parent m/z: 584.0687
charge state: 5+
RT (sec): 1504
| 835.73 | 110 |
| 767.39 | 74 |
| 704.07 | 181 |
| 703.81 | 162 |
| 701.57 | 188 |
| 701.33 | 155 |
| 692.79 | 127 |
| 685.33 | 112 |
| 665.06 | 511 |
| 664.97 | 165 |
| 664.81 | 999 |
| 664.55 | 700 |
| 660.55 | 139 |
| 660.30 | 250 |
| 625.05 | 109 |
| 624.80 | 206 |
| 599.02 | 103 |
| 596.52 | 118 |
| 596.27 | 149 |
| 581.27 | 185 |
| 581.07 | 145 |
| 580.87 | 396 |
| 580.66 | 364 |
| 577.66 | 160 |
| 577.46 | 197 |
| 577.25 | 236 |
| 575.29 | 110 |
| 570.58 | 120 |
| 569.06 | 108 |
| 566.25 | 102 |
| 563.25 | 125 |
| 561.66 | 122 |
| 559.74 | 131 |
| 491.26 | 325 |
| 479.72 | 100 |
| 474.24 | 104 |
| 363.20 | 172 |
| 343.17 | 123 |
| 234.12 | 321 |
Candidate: NFC[Carbamidomethyl]IK[GG]HRHPLDHEC[Carbamidomethyl]SGEGHQTSR
Certainty: 90%
Mods: carbamidomethylation on C3, a diglycine remnant of ubiquitin on K5 and carbamidomethylation on C14; Formula: C119H182N44O39S2; Theoretical neutral mass: 2915.3052 Da; Precursor error: +0.6 ppm; Share of listed intensity explained: 32%; Bonds covered: 7 of 22; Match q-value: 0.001; Organism: Mus musculus; Observed mass: 2915.307 Da; Order taken from the database: N1-H8, P9-D11, H12-E13, S15-E17, G18-H19, T21-R23
Ions assigned:
ion	m/z
y3+	363.20
y4+	491.26
y6+	685.33
y6++	343.17
y9++	479.72
y10++	559.74
y12++	692.79
y15+++	570.58
a2+	234.12
prec-NH3^5	580.66
prec-NH3^5 13C	580.87
prec-NH3^5 13C2	581.07
prec-NH3^5 13C3	581.27

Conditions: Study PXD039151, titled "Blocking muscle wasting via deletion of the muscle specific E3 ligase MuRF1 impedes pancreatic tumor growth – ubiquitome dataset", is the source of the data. This sample is of Mus musculus origin. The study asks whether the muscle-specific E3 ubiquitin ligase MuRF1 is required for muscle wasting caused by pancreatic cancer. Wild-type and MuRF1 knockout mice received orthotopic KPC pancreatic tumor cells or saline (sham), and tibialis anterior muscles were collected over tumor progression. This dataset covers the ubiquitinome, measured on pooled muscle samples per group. Experimental condition: material: tibialis anterior muscle (pooled); extract: diGly (K-ε-GG) ubiquitin remnant peptide enrichment. Digestion protease: trypsin. Note that the data were acquired on Orbitrap Fusion Lumos with HCD fragmentation.